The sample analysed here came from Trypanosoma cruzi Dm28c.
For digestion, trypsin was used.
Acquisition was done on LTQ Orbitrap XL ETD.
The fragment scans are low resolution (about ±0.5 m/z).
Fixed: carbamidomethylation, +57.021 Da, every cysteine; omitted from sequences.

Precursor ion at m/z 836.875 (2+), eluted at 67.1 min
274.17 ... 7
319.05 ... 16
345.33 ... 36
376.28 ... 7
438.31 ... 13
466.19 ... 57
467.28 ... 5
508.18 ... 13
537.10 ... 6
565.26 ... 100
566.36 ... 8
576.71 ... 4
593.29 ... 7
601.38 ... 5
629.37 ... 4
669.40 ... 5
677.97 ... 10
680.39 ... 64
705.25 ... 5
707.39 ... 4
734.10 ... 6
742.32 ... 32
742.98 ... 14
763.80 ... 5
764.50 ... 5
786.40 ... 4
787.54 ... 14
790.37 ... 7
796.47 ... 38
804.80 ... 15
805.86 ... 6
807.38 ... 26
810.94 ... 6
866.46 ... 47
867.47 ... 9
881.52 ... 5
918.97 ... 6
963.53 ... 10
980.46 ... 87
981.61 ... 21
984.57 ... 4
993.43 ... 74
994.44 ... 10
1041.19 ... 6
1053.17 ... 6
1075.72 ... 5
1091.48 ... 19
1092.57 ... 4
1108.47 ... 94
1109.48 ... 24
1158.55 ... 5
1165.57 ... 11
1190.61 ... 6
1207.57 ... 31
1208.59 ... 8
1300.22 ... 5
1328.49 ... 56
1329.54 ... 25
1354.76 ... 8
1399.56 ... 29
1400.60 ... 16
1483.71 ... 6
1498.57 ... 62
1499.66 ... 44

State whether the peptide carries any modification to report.
Yes, it is modified: acetylation on the N-terminus and oxidation on M1.

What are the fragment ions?
274.17: y2
345.33: y3
508.18: y4
680.39: y6
866.46: y7
980.46: y8
1207.57: y10
1354.76: y11
677.97: y11++
1483.71: y12
742.32: y12++
319.05: b2
466.19: b3
807.38: b6
993.43: b7
1165.57: b9
1328.49: b10
1399.56: b11
1498.57: b12
963.53: y8-NH3
1190.61: y10-NH3
790.37: b6-NH3
438.31: a3
537.10: a4
565.26: b4 or y5
1091.48: b8-NH3 or y9-NH3
1108.47: y9 or b8
467.28: b3 iso1
867.47: y7 iso1
981.61: y8 iso1
994.44: b7 iso1
1208.59: y10 iso1
1329.54: b10 iso1
1400.60: b11 iso1
1499.66: b12 iso1

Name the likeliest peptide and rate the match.
(ac)-M(ox)EFVQNWDGYAVR
Estimated confidence: almost certain
Also possible: n/a

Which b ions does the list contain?
b2, b3, b6, b7, b9, b10, b11 and b12.

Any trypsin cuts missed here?
Zero missed sites.

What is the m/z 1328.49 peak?
You are looking at b10 at m/z 1328.49, which corresponds to the first 10 residues (MEFVQNWDGY), charge 1+.